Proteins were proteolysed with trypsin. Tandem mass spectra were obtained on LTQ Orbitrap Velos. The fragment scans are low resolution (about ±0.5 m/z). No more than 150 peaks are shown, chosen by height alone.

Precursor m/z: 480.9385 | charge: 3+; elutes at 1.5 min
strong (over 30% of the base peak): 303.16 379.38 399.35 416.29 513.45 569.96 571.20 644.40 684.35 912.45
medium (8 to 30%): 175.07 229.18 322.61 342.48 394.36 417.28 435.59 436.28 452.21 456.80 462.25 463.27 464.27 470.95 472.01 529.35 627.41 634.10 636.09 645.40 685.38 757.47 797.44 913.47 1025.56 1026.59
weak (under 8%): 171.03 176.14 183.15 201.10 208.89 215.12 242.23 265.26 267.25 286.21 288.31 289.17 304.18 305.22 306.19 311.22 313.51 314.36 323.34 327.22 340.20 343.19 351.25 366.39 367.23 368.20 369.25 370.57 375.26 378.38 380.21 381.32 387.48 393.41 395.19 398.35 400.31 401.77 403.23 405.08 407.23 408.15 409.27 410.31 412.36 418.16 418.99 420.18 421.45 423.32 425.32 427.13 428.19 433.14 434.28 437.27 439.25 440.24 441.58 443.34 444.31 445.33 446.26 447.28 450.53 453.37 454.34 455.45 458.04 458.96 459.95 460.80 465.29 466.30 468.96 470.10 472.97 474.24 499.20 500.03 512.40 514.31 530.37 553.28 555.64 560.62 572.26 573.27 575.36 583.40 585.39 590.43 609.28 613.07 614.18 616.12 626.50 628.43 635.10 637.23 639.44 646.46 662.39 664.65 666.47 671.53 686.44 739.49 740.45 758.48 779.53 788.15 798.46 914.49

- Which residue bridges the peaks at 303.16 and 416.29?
  Difference 113.13, in line with leucine or isoleucine (L/I) (residue mass 113.08).

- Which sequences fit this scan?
  * VAGDDLLLDIIQR (99%)

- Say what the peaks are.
  175.07 y1, 303.16 y2, 416.29 y3, 529.35 y4, 644.40 y5, 322.61 y5^2+, 757.47 y6, 379.38 y6^2+, 435.59 y7^2+, 636.09 y11^2+, 171.03 b2, 343.19 b4, 684.35 b7, 797.44 b8, 399.35 b8^2+, 912.45 b9, 456.80 b9^2+, 1025.56 b10, 513.45 b10^2+, 569.96 b11^2+, 634.10 b12^2+, 417.28 y3 13C, 530.37 y4 13C, 645.40 y5 13C, 685.38 b7 13C, 758.48 y6 13C, 798.46 b8 13C, 913.47 b9 13C, 1026.59 b10 13C

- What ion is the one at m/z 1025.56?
  What appears at m/z 1025.56 is b10, namely the first 10 residues (VAGDDLLLDI), charge 1+.

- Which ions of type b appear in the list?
  b2, b4, b7, b8, b9, b10, b11 and b12.